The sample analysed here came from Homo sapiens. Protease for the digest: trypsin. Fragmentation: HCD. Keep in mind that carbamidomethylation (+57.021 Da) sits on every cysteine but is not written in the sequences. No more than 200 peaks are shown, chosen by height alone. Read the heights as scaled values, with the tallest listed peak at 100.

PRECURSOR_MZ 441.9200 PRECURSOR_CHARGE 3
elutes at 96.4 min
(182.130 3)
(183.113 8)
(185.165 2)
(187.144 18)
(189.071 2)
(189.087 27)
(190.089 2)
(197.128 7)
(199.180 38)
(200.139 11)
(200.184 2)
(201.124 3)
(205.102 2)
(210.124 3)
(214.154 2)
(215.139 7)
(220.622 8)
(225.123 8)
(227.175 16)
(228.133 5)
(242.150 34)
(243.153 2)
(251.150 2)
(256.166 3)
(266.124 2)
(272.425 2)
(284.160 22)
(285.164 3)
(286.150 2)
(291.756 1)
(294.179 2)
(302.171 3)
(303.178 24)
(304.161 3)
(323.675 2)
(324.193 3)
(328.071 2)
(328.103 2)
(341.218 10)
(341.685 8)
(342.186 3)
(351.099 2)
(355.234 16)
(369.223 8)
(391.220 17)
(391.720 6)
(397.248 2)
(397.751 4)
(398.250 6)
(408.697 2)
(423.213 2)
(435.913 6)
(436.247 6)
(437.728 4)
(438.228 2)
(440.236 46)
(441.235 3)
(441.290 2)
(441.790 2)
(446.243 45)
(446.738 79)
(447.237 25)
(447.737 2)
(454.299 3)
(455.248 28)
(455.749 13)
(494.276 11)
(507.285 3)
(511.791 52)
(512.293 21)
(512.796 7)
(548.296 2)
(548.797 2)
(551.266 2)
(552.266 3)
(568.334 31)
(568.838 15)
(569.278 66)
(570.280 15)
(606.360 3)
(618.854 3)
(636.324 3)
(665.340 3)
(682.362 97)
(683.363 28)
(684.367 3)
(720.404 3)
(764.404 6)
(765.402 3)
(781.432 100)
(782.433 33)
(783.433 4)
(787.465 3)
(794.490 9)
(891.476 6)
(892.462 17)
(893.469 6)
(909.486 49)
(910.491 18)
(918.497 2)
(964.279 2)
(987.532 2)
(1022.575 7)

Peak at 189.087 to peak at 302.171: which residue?
The gap equals 113.084 and corresponds to leucine or isoleucine (L/I), which has a residue mass of 113.084.

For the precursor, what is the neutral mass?
First m/z − 1.00728, then × 3: 1322.738 Da.

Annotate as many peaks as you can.
m/z 187.144: internal-TL-28
m/z 189.087: b2
m/z 190.089: b2 13C
m/z 197.128: internal-TL-18
m/z 199.180: internal-LL-28
m/z 200.139: internal-QV-28
m/z 200.184: internal-LL-28 13C
m/z 214.154: internal-LQ-28
m/z 215.139: internal-TL
m/z 220.622: y3^2
m/z 227.175: internal-LL
m/z 228.133: internal-QV
m/z 242.150: internal-LQ
m/z 243.153: internal-LQ 13C
m/z 266.124: internal-HQ
m/z 284.160: b3-18
m/z 285.164: b3-18 13C
m/z 286.150: y2-17
m/z 302.171: b3
m/z 303.178: y2
m/z 341.218: internal-LQV
m/z 341.685: y5^2
m/z 342.186: y5^2 13C
m/z 355.234: internal-LLQ
m/z 391.220: y6^2
m/z 391.720: y6^2 13C
m/z 397.248: b4-18
m/z 423.213: y3-17
m/z 435.913: precursor-18^3
m/z 436.247: precursor-17^3
m/z 440.236: y3
m/z 446.738: y7-17^2
m/z 447.237: y7-17^2 13C
m/z 447.737: y7-17^2 13C2
m/z 454.299: internal-LLQV
m/z 455.248: y7^2
m/z 455.749: y7^2 13C
m/z 511.791: y8^2
m/z 512.293: y8^2 13C
m/z 512.796: y8^2 13C2
m/z 551.266: y4-18
m/z 568.334: y9^2
m/z 568.838: y9^2 13C
m/z 569.278: y4
m/z 570.280: y4 13C
m/z 618.854: y10^2
m/z 665.340: y5-17
m/z 682.362: y5
m/z 683.363: y5 13C
m/z 684.367: y5 13C2
m/z 764.404: y6-17
m/z 765.402: y6-17 13C
m/z 781.432: y6
m/z 782.433: y6 13C
m/z 783.433: y6 13C2
m/z 892.462: y7-17
m/z 893.469: y7-17 13C
m/z 909.486: y7
m/z 910.491: y7 13C
m/z 1022.575: y8

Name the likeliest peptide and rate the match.
STLLQVLQ[+0.9840]HQR, confident, 99%

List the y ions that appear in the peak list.
y2, y3, y4, y5, y6, y7, y8, y9 and y10.

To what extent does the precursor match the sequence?
From the calculated m/z, 441.9175, an error of +5.7 ppm follows.

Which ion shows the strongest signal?
The peak at m/z 781.432 is assigned to y6, which represents the last 6 residues (VLQHQR), charge 1+.